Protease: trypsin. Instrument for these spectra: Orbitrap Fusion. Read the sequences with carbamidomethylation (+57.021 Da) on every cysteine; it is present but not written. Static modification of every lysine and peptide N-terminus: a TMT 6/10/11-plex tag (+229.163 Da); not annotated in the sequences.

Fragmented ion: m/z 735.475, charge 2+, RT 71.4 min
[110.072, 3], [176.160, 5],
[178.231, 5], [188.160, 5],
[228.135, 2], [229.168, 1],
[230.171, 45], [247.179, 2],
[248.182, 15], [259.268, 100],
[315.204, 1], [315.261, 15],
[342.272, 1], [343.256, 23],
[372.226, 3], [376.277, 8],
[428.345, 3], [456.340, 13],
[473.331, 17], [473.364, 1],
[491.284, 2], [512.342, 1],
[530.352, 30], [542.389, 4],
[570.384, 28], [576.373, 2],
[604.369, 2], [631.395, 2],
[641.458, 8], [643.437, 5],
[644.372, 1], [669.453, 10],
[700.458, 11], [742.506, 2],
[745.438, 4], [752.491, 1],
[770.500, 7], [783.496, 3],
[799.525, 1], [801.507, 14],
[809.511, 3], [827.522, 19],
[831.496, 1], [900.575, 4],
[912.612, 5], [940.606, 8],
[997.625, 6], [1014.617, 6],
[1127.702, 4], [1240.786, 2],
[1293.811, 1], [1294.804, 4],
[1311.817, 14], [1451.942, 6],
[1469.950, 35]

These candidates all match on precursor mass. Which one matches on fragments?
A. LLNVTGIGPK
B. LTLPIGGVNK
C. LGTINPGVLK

A: LLNVTGIGPK.

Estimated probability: 99%
Fragment matches: 230.171 (cleaved tag) | 1469.950 (p) | 530.352 (y3) | 570.384 (b3) | 343.256 (b1) | 827.522 (b6) | 473.331 (y2) | 315.261 (a1) | 801.507 (y6) | 456.340 (b2) | 700.458 (y5) | 669.453 (b4) | 376.277 (y1) | 940.606 (b7) | 641.458 (a4) | 770.500 (b5) | 997.625 (b8) | 1014.617 (y8) | 912.612 (a7) | 643.437 (y4) | 1127.702 (y9) | 900.575 (y7) | 542.389 (a3) | 428.345 (a2) | 809.511 (b6-H2O) | 783.496 (y6-H2O) | 228.135 (int LN) | 742.506 (a5) | 512.342 (y3-H2O) | 752.491 (b5-H2O) | 799.525 (a6)